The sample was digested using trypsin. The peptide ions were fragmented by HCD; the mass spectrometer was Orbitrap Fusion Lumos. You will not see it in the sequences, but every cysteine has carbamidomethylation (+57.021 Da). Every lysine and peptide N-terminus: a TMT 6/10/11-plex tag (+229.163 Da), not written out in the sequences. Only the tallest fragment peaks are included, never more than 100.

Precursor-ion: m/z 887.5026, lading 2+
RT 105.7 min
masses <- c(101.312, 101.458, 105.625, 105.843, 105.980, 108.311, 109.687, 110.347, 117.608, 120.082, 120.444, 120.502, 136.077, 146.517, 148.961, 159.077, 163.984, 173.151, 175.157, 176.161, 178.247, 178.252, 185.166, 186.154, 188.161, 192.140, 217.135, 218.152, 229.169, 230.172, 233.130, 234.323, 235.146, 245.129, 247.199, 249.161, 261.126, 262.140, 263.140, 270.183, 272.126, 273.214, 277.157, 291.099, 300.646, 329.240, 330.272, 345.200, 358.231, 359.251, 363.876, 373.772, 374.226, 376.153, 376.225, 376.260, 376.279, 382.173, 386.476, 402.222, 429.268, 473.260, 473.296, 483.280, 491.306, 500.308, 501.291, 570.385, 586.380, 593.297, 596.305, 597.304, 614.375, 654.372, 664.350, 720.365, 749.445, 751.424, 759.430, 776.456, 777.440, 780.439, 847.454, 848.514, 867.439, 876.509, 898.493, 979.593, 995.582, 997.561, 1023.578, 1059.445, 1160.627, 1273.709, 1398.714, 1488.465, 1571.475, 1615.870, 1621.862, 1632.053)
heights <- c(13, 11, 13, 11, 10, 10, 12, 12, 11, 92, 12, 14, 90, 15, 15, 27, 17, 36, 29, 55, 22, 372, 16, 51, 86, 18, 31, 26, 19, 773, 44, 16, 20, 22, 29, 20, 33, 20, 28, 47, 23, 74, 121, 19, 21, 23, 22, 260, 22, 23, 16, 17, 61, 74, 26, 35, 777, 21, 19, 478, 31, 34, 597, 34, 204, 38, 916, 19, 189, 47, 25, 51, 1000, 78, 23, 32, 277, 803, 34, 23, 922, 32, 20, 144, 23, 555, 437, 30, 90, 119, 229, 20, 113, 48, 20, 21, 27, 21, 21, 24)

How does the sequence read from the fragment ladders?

The precursor has m/z 887.5026 and charge 2+, which gives a neutral mass of 1772.991 Da.

The y ladder begins at 19.018 (water plus a proton) and is read from the C-terminus:
y1 376.279: +357.261 = K(+229.16)
y2 491.306: +115.027 = D
y3 654.372: +163.066 = Y
y4 751.424: +97.052 = P
y5 898.493: +147.069 = F
y6 997.561: +99.068 = V
y7 1160.627: +163.066 = Y
y8 1273.709: +113.082 = L/I
Interval from the last y ion to the full peptide (MH+): 500.29 = a gap consistent with D + R, after taking off the terminal +229.16

Starting from a proton (1.007), the b series reads from the N-terminus:
b1 345.200: +344.193 = D with the terminal +229.16
b2 402.222: +57.022 = G
b3 501.291: +99.069 = V
b4 614.375: +113.084 = L/I
b5 777.440: +163.065 = Y
b6 876.509: +99.069 = V
b7 1023.578: +147.069 = F
b(n) 1398.714: +375.136 = a stretch of undetermined residues
Last b ion to MH+ minus water: 357.27 = K(+229.16)

The matched peptide reads DGVLYVFPYDK and has a calculated mass of 1772.975 Da. The masses do not tell L from I, so that choice is not read from the ladders.

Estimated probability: 0.99
Interpreted peaks: 120.082: immonium F; 136.077: immonium Y; 217.135: internal FP-CO; 230.172: intact tag; 233.130: internal PY-CO; 235.146: internal YV-CO; 245.129: internal FP; 249.161: internal LY-CO; 261.126: internal PY; 263.140: internal YV; 270.183: internal GVL; 277.157: internal LY; 345.200: b1; 359.251: y1-NH3; 374.226: a2; 376.153: internal PYD; 376.225: internal VLY; 376.279: y1; 402.222: b2; 473.296: a3; 483.280: b3-H2O; 491.306: y2; 501.291: b3; 586.380: a4; 614.375: b4; 654.372: y3; 749.445: a5; 751.424: y4; 759.430: b5-H2O; 777.440: b5; 848.514: a6; 876.509: b6; 898.493: y5; 995.582: a7; 997.561: y6; 1023.578: b7; 1160.627: y7; 1273.709: y8; 1398.714: b10